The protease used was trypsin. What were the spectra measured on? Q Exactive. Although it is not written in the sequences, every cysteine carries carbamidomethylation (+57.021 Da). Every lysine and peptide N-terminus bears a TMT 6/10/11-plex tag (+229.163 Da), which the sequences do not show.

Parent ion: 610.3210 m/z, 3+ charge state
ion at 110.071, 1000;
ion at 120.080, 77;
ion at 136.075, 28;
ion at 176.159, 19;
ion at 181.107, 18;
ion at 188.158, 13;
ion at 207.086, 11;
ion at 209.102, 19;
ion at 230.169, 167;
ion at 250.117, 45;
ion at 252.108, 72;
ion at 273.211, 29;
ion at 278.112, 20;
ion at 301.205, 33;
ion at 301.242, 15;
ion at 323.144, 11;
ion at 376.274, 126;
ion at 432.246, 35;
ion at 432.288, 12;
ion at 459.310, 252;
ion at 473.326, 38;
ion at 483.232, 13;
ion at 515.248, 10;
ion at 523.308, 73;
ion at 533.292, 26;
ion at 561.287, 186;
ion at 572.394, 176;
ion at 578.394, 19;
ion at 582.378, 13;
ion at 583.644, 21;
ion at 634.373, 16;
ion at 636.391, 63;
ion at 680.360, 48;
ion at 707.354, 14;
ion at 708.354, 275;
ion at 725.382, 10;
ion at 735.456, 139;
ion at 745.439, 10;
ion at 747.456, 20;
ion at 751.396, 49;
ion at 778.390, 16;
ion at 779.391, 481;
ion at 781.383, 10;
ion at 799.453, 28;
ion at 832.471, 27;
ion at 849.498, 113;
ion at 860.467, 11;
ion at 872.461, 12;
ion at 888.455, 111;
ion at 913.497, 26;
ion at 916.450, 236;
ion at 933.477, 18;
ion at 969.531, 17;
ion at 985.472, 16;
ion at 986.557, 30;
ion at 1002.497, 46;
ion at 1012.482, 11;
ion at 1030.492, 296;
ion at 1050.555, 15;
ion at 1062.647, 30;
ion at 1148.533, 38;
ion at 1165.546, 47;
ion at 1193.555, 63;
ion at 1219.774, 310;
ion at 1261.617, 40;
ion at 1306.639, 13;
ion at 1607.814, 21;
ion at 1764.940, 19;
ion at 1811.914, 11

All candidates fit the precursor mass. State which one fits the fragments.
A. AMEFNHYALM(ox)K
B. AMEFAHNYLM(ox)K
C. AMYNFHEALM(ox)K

It's B: AMEFAHNYLM(ox)K. Matched b and y ion counts: 9 for A, 15 for B and 7 for C.

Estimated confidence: almost certain, 99%
Assignments:
| m/z | ion |
|---|---|
| 110.071 | imm H |
| 779.391 | b5 |
| 1030.492 | b7 |
| 708.354 | b4 |
| 459.310 | y2-CH4SO |
| 916.450 | b6 |
| 561.287 | b3 |
| 572.394 | y3-CH4SO |
| 230.169 | cleaved tag |
| 735.456 | y4-CH4SO |
| 376.274 | y1 |
| 849.498 | y5-CH4SO |
| 888.455 | a6 |
| 120.080 | imm F |
| 523.308 | y2 |
| 252.108 | internal HN |
| 1193.555 | b8 |
| 636.391 | y3 |
| 751.396 | a5 |
| 680.360 | a4 |
| 1002.497 | a7 |
| 250.117 | internal NY-CO |
| 432.246 | b2 |
| 301.205 | b1 |
| 986.557 | y6-CH4SO |
| 273.211 | a1 |
| 799.453 | y4 |
| 136.075 | imm Y |
| 913.497 | y5 |
| 533.292 | a3 |
| 278.112 | internal NY |
| 209.102 | internal AH |
| 181.107 | internal AH-CO |
| 1050.555 | y6 |
| 1306.639 | b9 |
| 1012.482 | b7-H2O |
| 323.144 | internal AHN |